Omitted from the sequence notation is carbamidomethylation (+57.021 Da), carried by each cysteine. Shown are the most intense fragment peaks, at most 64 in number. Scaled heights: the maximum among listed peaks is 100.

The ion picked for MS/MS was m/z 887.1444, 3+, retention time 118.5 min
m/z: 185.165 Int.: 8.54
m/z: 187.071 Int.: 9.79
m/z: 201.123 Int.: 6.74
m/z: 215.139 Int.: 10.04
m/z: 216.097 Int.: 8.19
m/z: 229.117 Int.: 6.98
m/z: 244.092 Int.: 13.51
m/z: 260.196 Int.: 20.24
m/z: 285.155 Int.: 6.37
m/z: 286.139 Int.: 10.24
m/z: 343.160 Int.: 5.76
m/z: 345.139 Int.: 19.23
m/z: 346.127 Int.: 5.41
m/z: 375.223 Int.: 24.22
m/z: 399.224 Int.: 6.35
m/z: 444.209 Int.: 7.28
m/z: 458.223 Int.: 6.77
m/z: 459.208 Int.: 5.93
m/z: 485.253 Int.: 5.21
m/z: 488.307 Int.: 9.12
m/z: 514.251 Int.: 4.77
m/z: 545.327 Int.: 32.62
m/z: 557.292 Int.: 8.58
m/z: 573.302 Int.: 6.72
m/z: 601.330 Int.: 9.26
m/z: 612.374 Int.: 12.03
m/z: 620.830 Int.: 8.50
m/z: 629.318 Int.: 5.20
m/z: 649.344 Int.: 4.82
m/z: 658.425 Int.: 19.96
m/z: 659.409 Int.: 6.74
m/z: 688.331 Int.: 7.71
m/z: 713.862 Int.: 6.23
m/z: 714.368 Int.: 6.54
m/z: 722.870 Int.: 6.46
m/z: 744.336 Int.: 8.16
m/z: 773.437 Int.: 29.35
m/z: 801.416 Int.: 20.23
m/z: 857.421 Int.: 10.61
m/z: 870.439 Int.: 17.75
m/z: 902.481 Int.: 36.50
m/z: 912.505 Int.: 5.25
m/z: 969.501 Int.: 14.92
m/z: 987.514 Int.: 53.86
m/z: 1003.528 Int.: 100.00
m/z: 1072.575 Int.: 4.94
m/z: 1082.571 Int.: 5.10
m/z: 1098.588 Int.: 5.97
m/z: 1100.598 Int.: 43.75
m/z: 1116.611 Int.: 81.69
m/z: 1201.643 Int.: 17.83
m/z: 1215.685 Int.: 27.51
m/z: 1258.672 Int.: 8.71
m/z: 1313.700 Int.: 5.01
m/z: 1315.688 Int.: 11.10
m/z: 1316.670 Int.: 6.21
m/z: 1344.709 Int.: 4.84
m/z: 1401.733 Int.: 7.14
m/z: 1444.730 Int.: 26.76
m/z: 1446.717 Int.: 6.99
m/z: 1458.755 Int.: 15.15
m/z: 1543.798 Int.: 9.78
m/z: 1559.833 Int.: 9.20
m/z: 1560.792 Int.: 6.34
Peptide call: KAMLEDISVLTGGEVITEDLGLDLK
Estimated confidence: 99%
Modified residues: none
Mass error: +2.9 ppm
Cleavages seen: 17 of 24
Precursor neutral mass: 2658.411 Da
Stretches of unproven order: K1-E5, S8-V9, D19-L20, L24-K25
Fragment annotation:
- y2, 260.20
- y3, 375.22
- y4, 488.31
- y5, 545.33
- y7, 773.44
- y8, 902.48
- y9, 1003.53
- y10, 1116.61
- y11, 1215.69
- y12, 1344.71
- y13, 1401.73
- y14, 1458.76
- b5, 573.30
- b6, 688.33
- b7, 801.42
- b9, 987.51
- b10, 1100.60
- b11, 1201.64
- b11(2+), 601.33
- b12, 1258.67
- b13, 1315.69
- b14, 1444.73
- b14(2+), 722.87
- b15, 1543.80
- b8-H2O, 870.44
- b9-H2O, 969.50
- b9-H2O(2+), 485.25
- b12-H2O(2+), 620.83
- b13-H2O(2+), 649.34
- b14-H2O(2+), 713.86
- internal GE, 187.07
- internal IS, 201.12
- internal LT, 215.14
- internal TGG, 216.10
- internal DI, 229.12
- internal GGE, 244.09
- internal GEV, 286.14
- internal GGEV, 343.16
- internal TGGE, 345.14
- internal GEVI, 399.22
- internal ITED, 459.21
- b14-H2O(2+) 13C, 714.37

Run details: Origin (species): Bacillus atrophaeus ATCC 9372. Experimental condition: strain: ATCC 9372; material: spores; extract: SDS-PAGE single band, trypsin digest. The sample was digested using trypsin. Mass spectrometer: Q Exactive HF.